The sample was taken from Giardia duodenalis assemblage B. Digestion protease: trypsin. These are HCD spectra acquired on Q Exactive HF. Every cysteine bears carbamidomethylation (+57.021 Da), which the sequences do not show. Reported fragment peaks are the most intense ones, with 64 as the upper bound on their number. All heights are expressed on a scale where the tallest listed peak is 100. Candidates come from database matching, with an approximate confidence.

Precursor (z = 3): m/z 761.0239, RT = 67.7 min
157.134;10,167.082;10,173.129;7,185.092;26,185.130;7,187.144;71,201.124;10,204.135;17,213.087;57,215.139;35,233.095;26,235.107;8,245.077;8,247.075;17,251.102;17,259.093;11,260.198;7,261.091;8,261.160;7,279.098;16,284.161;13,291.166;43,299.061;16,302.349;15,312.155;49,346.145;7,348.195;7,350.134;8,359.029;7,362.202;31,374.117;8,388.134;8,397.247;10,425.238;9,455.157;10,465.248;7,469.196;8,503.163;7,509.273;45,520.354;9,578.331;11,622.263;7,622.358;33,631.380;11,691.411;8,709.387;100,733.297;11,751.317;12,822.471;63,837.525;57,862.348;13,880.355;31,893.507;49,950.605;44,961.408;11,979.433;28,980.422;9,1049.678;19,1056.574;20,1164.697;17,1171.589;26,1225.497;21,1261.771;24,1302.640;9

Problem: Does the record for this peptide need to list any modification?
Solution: No.

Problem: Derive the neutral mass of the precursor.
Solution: It is 2280.050 Da, since (m/z − 1.00728) × 3 gives that value.

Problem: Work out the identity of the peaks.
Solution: y2 +GK = 204.14; y3 +S = 291.17; y4 +A = 362.20; y5 +F = 509.27; y6 +L = 622.36; y7 +S = 709.39; y8 +I = 822.47; y9 +A = 893.51; y10 +Y = 1056.57; y11 +D = 1171.59; y12 +M = 1302.64; b2 +TL = 215.14; b5 +YDE = 622.26; b6 +E = 751.32; b7 +E = 880.36; b8 +V = 979.43; b10 +MD = 1225.50; b6-H2O = 733.30; b7-H2O = 862.35; b8-H2O = 961.41; a2 = 187.14; internal AI-CO = 157.13; internal IS-CO = 173.13; internal AI = 185.13; internal IS = 201.12; internal YA = 235.11; internal DE = 245.08; internal MD = 247.08; internal YD-CO = 251.10; internal EE = 259.09; internal LF = 261.16; internal YD = 279.10; internal VMD = 346.15; internal YAI = 348.20; internal DYA = 350.13; internal DEE = 374.12; internal EEE = 388.13; internal DEEE = 503.16

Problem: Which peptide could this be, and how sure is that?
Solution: TLYDEEEVMDYAISLFASGK
Match confidence: almost certain, 99%

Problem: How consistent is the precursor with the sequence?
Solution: m/z (calc) = 761.0242; error = -0.4 ppm.

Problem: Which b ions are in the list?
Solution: b2, b5, b6, b7, b8 and b10.

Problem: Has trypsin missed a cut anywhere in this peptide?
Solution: It has none.

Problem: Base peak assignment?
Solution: m/z 709.387 is y7: the last 7 residues (SLFASGK), charge 1+.